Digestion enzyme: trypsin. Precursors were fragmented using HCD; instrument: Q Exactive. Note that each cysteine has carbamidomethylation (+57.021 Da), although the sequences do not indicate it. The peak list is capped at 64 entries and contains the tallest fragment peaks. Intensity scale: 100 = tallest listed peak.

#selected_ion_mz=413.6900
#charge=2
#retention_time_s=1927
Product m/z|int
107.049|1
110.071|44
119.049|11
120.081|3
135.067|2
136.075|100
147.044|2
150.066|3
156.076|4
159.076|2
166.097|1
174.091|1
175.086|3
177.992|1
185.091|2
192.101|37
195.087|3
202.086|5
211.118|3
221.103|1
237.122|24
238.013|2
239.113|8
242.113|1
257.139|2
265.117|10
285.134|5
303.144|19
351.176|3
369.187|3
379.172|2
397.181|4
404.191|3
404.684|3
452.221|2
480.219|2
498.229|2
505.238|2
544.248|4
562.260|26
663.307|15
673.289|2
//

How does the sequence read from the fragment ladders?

The 2+ precursor ion, m/z 413.6900, has neutral mass 825.365 Da.

y ladder from the C-terminus, baseline water + proton = 19.018:
y2 303.144: +284.126 = a gap that may be F + H (this step gives no order)
y3 404.191: +101.047 = T
y4 505.238: +101.047 = T
y5 562.260: +57.022 = G
y6 663.307: +101.047 = T
Last y ion to MH+: 163.07 = Y

Result: YTGTT(284.126 Da), incomplete where a mass is shown.

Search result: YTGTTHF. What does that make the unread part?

284.126: HF, 284.127 by calculation
Calculated mass 825.366 Da; observed 825.365 Da.

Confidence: 99%
Ion assignments: {"110.071": "imm. H", "120.081": "imm. F", "136.075": "imm. Y", "159.076": "TG internal", "211.118": "TH-CO internal", "221.103": "TH-H2O internal", "237.122": "a2", "239.113": "TH internal", "265.117": "b2", "285.134": "y2-H2O", "303.144": "y2", "397.181": "GTTH internal", "404.191": "y3", "404.684": "parent-H2O(2+)", "505.238": "y4", "544.248": "y5-H2O", "562.260": "y5", "663.307": "y6"}